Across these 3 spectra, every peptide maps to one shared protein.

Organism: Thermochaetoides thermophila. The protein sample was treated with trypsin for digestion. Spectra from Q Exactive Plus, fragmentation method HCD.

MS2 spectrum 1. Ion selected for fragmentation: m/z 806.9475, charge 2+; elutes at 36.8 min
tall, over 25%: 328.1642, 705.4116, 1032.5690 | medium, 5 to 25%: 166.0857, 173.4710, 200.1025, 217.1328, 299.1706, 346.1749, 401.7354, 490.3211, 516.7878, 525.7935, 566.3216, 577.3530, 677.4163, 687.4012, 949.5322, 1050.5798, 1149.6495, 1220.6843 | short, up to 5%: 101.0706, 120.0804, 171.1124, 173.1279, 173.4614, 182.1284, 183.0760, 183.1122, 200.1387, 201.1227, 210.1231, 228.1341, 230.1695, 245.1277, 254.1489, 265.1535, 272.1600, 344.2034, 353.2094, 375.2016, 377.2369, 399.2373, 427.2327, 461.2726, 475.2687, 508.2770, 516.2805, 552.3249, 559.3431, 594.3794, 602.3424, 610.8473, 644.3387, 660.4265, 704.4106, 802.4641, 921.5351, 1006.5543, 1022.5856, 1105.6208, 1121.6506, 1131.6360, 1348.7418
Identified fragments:
166.0857: y1
265.1535: y2
377.2369: b1
490.3211: b2
577.3530: b3
705.4116: b4
802.4641: b5
949.5322: b6
1050.5798: b7
1149.6495: b8
1220.6843: b9
1348.7418: b10
375.2016: y3-H2O
559.3431: b3-H2O
687.4012: b4-H2O
1032.5690: b7-H2O
1131.6360: b8-H2O
677.4163: a4
921.5351: a6
1022.5856: a7
1121.6506: a8
171.1124: int. VA
173.1279: int. LS-CO
183.1122: int. LS-H2O
200.1025: int. AQ
200.1387: int. QV-CO
201.1227: int. LS
217.1328: int. PF-CO
228.1341: int. QV
245.1277: int. PF
254.1489: int. TVA-H2O
272.1600: int. TVA
299.1706: int. VAQ
328.1642: int. PFT-H2O
346.1749: int. PFT
516.2805: int. PFTVA
644.3387: int. PFTVAQ
101.0706: Q immonium
120.0804: F immonium
230.1695: whole tag
Putative IDs:
1) (tmt)-FLSQPFTVAQVF [99%]

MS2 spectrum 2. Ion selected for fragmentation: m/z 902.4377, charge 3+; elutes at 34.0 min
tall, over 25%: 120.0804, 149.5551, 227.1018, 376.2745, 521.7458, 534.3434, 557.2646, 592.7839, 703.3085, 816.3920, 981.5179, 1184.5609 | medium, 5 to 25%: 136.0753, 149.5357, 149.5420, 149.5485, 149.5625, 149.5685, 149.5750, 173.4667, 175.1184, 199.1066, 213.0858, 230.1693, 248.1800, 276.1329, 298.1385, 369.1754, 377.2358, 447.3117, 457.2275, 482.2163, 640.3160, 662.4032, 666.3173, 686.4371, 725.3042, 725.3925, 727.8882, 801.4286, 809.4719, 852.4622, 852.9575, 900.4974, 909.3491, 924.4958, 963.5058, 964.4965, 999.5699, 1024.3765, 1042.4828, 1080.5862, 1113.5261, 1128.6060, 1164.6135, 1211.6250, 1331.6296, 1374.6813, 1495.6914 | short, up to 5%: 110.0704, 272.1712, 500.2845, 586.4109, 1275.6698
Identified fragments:
376.2745: y1
447.3117: y2
534.3434: y3
662.4032: y4
809.4719: y5
924.4958: y6
981.5179: y7
1080.5862: y8
1211.6250: y9
1374.6813: y10
703.3085: b5
816.3920: b6
1042.4828: b8
1113.5261: b9
1184.5609: b10
1331.6296: b11
963.5058: y7-H2O
964.4965: y7-NH3
199.1066: int. PE-CO
227.1018: int. PE
276.1329: int. FQ
298.1385: int. PEA
369.1754: int. PEAA
120.0804: F immonium
136.0753: Y immonium
230.1693: whole tag
Putative IDs:
1) (tmt)-GEGDDLPEAAFYMVGDFQSAK(tmt) [99%]

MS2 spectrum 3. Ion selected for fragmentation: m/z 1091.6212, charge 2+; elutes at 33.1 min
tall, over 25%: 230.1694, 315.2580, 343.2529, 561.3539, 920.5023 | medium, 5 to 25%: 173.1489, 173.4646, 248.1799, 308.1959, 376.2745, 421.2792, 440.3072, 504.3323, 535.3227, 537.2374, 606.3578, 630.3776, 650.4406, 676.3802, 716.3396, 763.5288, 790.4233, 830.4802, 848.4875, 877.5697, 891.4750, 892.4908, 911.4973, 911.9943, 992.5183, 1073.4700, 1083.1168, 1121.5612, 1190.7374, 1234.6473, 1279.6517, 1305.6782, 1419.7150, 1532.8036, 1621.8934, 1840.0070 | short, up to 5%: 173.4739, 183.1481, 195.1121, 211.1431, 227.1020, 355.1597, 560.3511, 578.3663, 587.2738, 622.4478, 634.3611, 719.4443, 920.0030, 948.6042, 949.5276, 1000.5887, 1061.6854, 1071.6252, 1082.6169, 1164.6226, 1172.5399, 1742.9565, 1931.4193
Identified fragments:
376.2745: y1
504.3323: y2
561.3539: y3
676.3802: y4
790.4233: y5
891.4750: y6
992.5183: y7
1121.5612: y8
1234.6473: y9
1305.6782: y10
1419.7150: y11
1532.8036: y12
1742.9565: y14
1840.0070: y15
920.5023: y15 2+
343.2529: b1
440.3072: b2
650.4406: b4
763.5288: b5
877.5697: b6
948.6042: b7
1061.6854: b8
1190.7374: b9
1621.8934: b13
911.4973: y15-H2O 2+
911.9943: y15-NH3 2+
315.2580: a1
622.4478: a4
1082.6169: precursor-H2O 2+
1083.1168: precursor-NH3 2+
183.1481: int. PI-CO
195.1121: int. PP
211.1431: int. PI
308.1959: int. PPI
421.2792: int. PPIL
535.3227: int. PPILN
606.3578: int. PPILNA
230.1694: whole tag
Putative IDs:
1) (tmt)-LPPILNALETTNN(deam)GQK(tmt) [99%]

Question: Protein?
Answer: ATP synthase subunit beta (CTHT_0006240, G0RYC9, Chaetomium thermophilum).

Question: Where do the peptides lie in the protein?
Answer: LPPILNALETTNNGQK (72-87), FLSQPFTVAQVF (455-466), GEGDDLPEAAFYMVGDFQSAK (489-509).

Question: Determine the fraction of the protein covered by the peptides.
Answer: 49 of 524 residues covered (9%).